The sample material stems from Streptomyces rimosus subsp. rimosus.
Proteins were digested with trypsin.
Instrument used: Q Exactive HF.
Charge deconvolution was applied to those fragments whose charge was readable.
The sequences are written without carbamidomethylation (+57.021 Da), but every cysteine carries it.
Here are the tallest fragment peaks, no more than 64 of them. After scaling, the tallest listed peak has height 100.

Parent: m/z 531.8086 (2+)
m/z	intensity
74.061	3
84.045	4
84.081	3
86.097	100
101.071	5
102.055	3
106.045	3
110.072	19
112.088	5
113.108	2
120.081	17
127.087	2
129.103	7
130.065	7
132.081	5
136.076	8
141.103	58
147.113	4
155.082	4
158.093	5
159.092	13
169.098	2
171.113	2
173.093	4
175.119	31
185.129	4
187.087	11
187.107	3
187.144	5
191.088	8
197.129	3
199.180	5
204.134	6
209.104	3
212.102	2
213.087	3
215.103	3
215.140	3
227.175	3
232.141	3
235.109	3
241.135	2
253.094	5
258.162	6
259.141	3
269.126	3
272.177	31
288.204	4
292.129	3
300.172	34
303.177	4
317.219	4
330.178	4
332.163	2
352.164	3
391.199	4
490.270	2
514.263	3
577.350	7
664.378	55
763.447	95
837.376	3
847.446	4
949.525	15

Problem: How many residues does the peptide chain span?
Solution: Peptide length = 9 residues.

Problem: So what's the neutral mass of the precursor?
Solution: It comes to 1061.603 Da, via (m/z − 1.00728) × 2.

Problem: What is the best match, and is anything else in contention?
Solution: IWVSGFVVR (confidence 0.99)

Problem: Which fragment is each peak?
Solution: 86.097 = L/I immonium, 763.447 = y7, 664.378 = y6, 300.172 = b2, 175.119 = y1, 272.177 = a2, 120.081 = F immonium, 949.525 = y8, 159.092 = W immonium, 577.350 = y5, 158.093 = y1-NH3, 112.088 = R-NH3 immonium, 391.199 = internal VSGF, 292.129 = internal SGF, 187.107 = internal VS, 169.098 = internal VS-H2O

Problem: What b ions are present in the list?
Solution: b2.

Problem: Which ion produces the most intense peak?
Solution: The ion L/I immonium gives the peak at m/z 86.097; it corresponds to the immonium ion of leucine or isoleucine.